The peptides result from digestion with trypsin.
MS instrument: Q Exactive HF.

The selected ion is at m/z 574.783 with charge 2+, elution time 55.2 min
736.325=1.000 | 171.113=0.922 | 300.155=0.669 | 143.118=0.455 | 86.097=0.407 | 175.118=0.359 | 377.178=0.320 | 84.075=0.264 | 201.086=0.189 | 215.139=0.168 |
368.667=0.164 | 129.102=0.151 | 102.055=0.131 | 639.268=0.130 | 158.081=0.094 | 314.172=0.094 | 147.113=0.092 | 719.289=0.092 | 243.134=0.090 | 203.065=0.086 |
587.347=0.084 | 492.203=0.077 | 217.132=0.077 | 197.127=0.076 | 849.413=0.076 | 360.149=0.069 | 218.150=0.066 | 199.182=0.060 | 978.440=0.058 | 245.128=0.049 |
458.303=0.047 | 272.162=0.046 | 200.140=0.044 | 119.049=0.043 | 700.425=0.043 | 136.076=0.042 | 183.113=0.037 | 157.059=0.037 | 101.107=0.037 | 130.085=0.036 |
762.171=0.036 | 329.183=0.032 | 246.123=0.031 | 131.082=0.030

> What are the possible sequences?
VAELPFDSDR (99%)

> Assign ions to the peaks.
{"736.33": "y6", "171.11": "b2", "300.16": "b3", "143.12": "a2", "86.10": "imm(L/I)", "175.12": "y1", "377.18": "y3", "201.09": "int AE", "215.14": "int EL-CO", "368.67": "y6²⁺", "102.06": "imm(E)", "639.27": "y5", "314.17": "int AEL", "719.29": "y6-NH3", "243.13": "int EL", "203.07": "int DS", "492.20": "y4", "217.13": "int PF-CO", "849.41": "y7", "360.15": "y3-NH3", "978.44": "y8", "245.13": "int PF", "272.16": "a3"}

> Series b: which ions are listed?
b2 and b3.

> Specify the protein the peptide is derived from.
P-type Ca(2+) transporter (SP_1551, A0A0H2UQU8), residues 436 to 445.